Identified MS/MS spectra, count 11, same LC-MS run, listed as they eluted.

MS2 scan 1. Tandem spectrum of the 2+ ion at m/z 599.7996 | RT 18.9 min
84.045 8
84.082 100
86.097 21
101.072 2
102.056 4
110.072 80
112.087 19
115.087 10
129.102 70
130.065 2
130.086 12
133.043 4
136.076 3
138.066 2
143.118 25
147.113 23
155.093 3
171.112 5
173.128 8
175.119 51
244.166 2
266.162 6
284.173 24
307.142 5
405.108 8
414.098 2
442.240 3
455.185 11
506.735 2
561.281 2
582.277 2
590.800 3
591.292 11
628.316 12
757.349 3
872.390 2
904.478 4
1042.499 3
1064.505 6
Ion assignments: 175.119 y1 +R, 628.316 y5, 757.349 y6 +E, 872.390 y7 +D, 171.112 b2 +GI, 442.240 b4 +RD, 143.118 a2, 590.800 precursor-H2O 2+, 591.292 precursor-NH3 2+, 455.185 ETSH internal, 84.045 Imm-E-H2O, 86.097 Imm-L/I, 101.072 Imm-Q, 102.056 Imm-E, 110.072 Imm-H, 112.087 Imm-R-NH3
Candidates:
1. GIRDETSHQR	99%

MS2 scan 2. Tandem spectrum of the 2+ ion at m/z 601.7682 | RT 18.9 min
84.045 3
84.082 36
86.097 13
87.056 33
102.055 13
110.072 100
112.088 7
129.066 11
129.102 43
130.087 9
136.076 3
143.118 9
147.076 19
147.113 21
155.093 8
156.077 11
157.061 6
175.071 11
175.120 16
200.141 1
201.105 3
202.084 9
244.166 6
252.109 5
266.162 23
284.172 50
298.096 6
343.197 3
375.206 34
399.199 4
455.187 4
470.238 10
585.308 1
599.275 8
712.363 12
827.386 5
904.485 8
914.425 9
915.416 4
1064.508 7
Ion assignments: 147.113 y1 +K, 284.172 y2 +H, 399.199 y3 +D, 470.238 y4 +A, 599.275 y5 +E, 712.363 y6 +L, 827.386 y7 +D, 914.425 y8 +S, 175.071 b2 +SS, 129.102 y1-H2O, 130.087 y1-NH3, 266.162 y2-H2O, 157.061 b2-H2O, 147.076 a2, 202.084 SN internal, 84.045 Imm-E-H2O, 84.082 Imm-K-NH3, 86.097 Imm-L/I, 87.056 Imm-N, 102.055 Imm-E, 110.072 Imm-H
Candidates:
1. SSNSDLEADHK	99%

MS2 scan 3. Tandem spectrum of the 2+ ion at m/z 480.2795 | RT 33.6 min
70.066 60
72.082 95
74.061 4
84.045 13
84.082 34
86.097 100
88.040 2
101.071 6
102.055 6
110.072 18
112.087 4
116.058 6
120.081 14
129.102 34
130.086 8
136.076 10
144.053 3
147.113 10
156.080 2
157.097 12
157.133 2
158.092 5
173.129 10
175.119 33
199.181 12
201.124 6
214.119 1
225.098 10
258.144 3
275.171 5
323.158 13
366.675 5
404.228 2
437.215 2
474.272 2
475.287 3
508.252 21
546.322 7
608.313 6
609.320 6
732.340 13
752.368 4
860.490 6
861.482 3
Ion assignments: 147.113 y1 +K, 275.171 y2 +Q, 475.287 y4 +SI, 546.322 y5 +A, 860.490 y9, 157.097 b2 +VG, 214.119 b3 +G, 130.086 y1-NH3, 258.144 y2-NH3, 129.102 a2, 173.129 SI-CO internal, 201.124 SI internal, 72.082 Imm-V, 84.045 Imm-Q-NH3, 84.082 Imm-K-NH3, 86.097 Imm-L/I, 101.071 Imm-Q
Candidates:
1. VGGSIASIQK	99%

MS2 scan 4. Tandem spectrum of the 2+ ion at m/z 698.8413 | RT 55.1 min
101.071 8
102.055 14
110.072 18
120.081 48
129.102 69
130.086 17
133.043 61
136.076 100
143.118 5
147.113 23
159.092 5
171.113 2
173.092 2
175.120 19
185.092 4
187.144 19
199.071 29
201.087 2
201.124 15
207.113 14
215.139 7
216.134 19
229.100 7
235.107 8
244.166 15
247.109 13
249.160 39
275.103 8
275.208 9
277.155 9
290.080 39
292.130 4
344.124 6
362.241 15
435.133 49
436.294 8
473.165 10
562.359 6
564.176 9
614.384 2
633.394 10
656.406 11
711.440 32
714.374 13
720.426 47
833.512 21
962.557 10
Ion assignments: 147.113 y1 +K, 275.208 y2 +K, 362.241 y3 +S, 562.359 y5 +SL, 633.394 y6 +A, 720.426 y7 +S, 833.512 y8 +L, 962.557 y9 +E, 275.103 b2 +(-17.03)-QY, 435.133 b3 +C(+57.02), 564.176 b4 +E, 129.102 y1-H2O, 130.086 y1-NH3, 247.109 a2, 101.071 Imm-Q, 102.055 Imm-E, 133.043 Imm-C(cam), 136.076 Imm-Y
Candidates:
1. (-17.03)-QYC(+57.02)ELSASLSKK	99%

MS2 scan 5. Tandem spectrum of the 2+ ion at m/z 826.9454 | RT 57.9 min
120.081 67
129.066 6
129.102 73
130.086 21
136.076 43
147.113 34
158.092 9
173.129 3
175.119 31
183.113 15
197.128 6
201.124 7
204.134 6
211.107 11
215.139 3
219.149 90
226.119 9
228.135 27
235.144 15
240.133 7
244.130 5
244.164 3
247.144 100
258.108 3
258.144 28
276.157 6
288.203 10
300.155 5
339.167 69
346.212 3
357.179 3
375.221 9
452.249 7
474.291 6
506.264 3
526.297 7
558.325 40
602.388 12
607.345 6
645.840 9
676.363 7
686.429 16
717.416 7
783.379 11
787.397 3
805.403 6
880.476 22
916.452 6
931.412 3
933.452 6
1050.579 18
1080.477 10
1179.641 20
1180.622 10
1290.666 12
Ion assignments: 147.113 y1 +K, 276.157 y2 +E, 375.221 y3 +V, 474.291 y4 +V, 602.388 y5 +K, 717.416 y6 +D, 880.476 y7 +Y, 1050.579 y9 +GI, 1179.641 y10 +E, 247.144 b2 +VF, 346.212 b3 +V, 129.102 y1-H2O, 130.086 y1-NH3, 258.144 y2-H2O, 1290.666 y11-NH3, 645.840 y11-NH3 2+, 219.149 a2, 228.135 VQ internal, 244.130 DK internal, 258.108 QE internal, 300.155 EGI internal, 339.167 VQE-H2O internal, 357.179 VQE internal, 506.264 YDKV internal, 120.081 Imm-F, 136.076 Imm-Y
Candidates:
1. VFVQEGIYDKVVEK	99%

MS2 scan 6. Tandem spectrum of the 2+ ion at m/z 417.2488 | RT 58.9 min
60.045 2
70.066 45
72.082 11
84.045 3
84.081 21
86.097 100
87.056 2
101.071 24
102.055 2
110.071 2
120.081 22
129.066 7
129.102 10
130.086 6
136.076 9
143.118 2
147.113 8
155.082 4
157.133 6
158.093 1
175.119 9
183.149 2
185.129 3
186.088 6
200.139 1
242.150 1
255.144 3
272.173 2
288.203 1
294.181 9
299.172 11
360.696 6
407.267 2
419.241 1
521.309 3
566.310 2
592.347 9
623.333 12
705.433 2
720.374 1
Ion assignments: 147.113 y1 +K, 294.181 y2 +F, 407.267 y3 +L, 521.309 y4 +N, 592.347 y5 +A, 705.433 y6 +L, 129.066 b2 +GA, 242.150 b3 +L, 129.102 y1-H2O, 130.086 y1-NH3, 101.071 a2, 157.133 AL-CO internal, 158.093 AN-CO internal, 185.129 AL internal, 186.088 AN internal, 299.172 LAN internal, 84.081 Imm-K-NH3, 86.097 Imm-L/I, 87.056 Imm-N, 120.081 Imm-F
Candidates:
1. GALANLFK	99%

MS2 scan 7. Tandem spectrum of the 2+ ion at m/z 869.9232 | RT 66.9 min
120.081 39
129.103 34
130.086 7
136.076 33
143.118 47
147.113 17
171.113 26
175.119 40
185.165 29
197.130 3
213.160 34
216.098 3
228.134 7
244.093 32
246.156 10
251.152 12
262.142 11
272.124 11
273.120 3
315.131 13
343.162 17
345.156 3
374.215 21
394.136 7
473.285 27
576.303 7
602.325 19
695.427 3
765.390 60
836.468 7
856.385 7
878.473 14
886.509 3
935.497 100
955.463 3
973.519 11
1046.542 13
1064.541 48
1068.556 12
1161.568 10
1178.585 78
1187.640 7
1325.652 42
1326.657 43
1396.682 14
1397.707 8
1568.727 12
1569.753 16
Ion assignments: 175.119 y1 +R, 246.156 y2 +A, 374.215 y3 +Q, 473.285 y4 +V, 602.325 y5 +E, 765.390 y6 +Y, 878.473 y7 +L, 935.497 y8 +G, 1064.541 y9 +E, 1178.585 y10 +N, 1325.652 y11 +F, 1396.682 y12 +A, 1568.727 y14 +GD, 171.113 b2 +AV, 228.134 b3 +G, 343.162 b4 +D, 143.118 a2, 216.098 NE-CO internal, 244.093 NE internal, 272.124 VGD internal, 120.081 Imm-F, 136.076 Imm-Y, 1326.657 y11 isotope
Candidates:
1. AVGDAFNEGLYEVQAR	99%

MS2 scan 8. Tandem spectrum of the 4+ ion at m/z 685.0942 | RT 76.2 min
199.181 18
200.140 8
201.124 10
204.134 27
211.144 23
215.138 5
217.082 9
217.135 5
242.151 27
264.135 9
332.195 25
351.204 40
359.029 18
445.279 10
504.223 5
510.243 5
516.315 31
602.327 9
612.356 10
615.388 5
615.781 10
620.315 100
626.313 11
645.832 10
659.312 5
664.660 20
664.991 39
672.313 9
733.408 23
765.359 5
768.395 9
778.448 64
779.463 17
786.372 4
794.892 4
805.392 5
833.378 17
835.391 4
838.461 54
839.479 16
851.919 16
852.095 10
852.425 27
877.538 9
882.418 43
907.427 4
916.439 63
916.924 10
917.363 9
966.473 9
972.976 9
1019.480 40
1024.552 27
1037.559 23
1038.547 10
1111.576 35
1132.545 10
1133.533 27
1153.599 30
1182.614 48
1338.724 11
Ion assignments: 204.134 y2 +GK, 351.204 y3 +F, 882.418 y9, 1019.480 y10 +H, 510.243 y10 2+, 765.359 y14 2+, 242.151 b3 +ALG, 794.892 b15-NH3 2+
Candidates:
1. ALGLLGRDPESVEHMIHGGAC(+57.02)SVFGK	90%

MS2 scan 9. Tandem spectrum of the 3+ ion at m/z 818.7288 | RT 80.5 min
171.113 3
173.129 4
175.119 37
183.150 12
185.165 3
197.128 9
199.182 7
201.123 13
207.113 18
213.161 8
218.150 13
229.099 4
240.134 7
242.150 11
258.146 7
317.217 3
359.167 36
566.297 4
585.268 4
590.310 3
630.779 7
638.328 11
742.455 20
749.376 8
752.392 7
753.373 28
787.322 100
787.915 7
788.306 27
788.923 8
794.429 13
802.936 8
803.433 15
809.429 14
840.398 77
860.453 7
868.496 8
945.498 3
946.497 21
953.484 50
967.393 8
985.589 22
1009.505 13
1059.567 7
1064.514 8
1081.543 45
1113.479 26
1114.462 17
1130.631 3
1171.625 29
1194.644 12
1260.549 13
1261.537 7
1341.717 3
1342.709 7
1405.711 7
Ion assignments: 175.119 y1 +R, 590.310 y5, 753.373 y6 +Y, 840.398 y7 +S, 953.484 y8 +I, 1081.543 y9 +Q, 359.167 b3 +RSD, 585.268 b5 +PE, 787.322 b7 +SD, 1113.479 b10 +PTQ, 1260.549 b11 +F, 630.779 b11 2+, 1064.514 y9-NH3, 173.129 IS-CO internal, 201.123 IS internal, 242.150 LQ internal
Candidates:
1. RSDPESDPTQFLQISYNFGPR	99%

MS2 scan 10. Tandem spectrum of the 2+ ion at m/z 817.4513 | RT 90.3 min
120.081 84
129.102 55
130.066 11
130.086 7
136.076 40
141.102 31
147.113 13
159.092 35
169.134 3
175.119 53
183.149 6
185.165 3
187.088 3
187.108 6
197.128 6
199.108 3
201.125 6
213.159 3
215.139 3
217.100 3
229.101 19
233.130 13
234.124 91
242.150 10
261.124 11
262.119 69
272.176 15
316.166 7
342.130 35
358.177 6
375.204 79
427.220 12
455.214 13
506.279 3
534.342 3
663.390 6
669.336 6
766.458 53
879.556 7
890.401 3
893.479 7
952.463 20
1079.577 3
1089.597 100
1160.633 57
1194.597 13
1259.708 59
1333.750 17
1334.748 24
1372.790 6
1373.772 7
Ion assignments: 175.119 y1 +R, 534.342 y4 +LVF, 663.390 y5 +E, 893.479 y7 +TE, 1089.597 y9 +PV, 1160.633 y10 +A, 1259.708 y11 +V, 1372.790 y12 +I, 262.119 b2 +NF, 375.204 b3 +I, 358.177 b3-NH3, 234.124 a2, 169.134 PV-CO internal, 185.165 IV-CO internal, 197.128 PV internal, 201.125 VT internal, 213.159 IV internal, 427.220 PVTE internal, 120.081 Imm-F
Candidates:
1. NFIVAPVTEELVFR	99%

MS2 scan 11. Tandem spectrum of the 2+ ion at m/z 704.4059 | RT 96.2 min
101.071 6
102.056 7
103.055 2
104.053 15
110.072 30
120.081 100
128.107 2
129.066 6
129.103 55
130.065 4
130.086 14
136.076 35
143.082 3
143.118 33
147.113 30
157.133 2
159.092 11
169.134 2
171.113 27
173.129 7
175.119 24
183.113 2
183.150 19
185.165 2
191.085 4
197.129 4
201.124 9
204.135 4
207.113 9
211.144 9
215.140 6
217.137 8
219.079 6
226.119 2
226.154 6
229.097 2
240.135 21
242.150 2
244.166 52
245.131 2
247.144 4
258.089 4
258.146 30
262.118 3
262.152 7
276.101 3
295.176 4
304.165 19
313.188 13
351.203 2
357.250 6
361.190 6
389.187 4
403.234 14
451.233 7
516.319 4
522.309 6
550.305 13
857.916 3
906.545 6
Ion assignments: 147.113 y1 +K, 244.166 y2 +P, 357.250 y3 +I, 906.545 y8, 171.113 b2 +LG, 258.146 b3 +S, 389.187 b4 +M, 129.103 y1-H2O, 130.086 y1-NH3, 226.154 y2-H2O, 240.135 b3-H2O, 143.118 a2, 361.190 a4, 183.150 IP-CO internal, 191.085 SM-CO internal, 211.144 IP internal, 217.137 MI-CO internal, 219.079 SM internal, 245.131 MI internal, 247.144 VF internal, 258.089 GSM-H2O internal, 276.101 GSM internal, 304.165 FGV internal, 403.234 GVFV internal, 451.233 FGVF internal, 104.053 Imm-M, 120.081 Imm-F
Candidates:
1. LGSMIFGVFVIPK	99%

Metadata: Material from Arabidopsis thaliana was analysed. Sample details: strain: Col-0; material: roots; treatment: naphthyl acetic acid; dose: 5 µM; time: 3 days after treatment (17 days growth); medium: 0.3x Murashige and Skoog, 1% sucrose, liquid; extract: anti-GFP co-immunoprecipitation of crosslinked microsomes. Protease: trypsin. The instrument used was Q Exactive.